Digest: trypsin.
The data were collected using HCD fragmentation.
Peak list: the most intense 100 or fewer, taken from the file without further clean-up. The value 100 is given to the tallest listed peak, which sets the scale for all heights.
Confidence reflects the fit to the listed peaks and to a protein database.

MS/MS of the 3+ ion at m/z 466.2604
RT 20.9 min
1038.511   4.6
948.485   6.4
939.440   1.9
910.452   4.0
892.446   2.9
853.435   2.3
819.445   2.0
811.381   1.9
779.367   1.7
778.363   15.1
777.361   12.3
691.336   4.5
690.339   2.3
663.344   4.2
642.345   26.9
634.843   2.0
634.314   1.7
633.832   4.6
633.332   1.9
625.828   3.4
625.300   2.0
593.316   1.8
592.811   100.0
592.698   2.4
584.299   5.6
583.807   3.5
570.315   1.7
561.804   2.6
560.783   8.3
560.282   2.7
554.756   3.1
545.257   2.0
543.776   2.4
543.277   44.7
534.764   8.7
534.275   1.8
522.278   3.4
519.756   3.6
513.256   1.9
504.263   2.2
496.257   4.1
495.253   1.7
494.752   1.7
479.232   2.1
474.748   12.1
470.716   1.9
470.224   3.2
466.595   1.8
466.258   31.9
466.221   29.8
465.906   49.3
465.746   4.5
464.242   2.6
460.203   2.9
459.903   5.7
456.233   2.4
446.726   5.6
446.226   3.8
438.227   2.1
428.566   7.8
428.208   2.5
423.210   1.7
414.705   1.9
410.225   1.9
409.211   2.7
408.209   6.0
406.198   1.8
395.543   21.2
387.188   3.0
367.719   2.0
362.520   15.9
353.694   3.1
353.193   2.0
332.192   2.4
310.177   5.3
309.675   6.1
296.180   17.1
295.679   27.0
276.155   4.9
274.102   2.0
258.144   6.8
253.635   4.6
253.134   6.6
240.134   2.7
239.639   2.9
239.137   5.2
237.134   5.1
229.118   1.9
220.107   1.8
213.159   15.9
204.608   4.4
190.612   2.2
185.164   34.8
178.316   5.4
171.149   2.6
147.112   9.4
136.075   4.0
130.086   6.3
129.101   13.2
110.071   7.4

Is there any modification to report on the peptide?
Nope.

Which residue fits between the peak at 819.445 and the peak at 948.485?
Gap: 129.040 | Match: glutamate (E) | Residue mass: 129.043

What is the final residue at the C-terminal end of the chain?
Lysine, symbol K.

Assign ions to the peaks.
110.071 imm H; 129.101 y1-18; 130.086 y1-17; 136.075 imm Y; 147.112 y1; 185.164 a2; 213.159 b2; 237.134 int. VH; 258.144 y2-17; 332.192 y3; 362.520 y9^3; 367.719 b6^2; 395.543 y10^3; 410.225 y7^2; 423.210 int. HER; 428.566 y11^3; 466.258 parent^3; 466.595 parent^3+i; 474.748 y8^2; 495.253 y4; 522.278 int. VHER; 534.275 y9-18^2; 534.764 y9-17^2; 543.277 y9^2; 543.776 y9^2+i; 561.804 b10^2; 583.807 y10-18^2; 584.299 y10-17^2; 592.811 y10^2; 593.316 y10^2+i; 625.828 b11^2; 633.332 y11-18^2; 633.832 y11-17^2; 642.345 y11^2; 663.344 y6; 819.445 y7; 948.485 y8

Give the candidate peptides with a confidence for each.
LVVHERPAYGQK, probability 0.99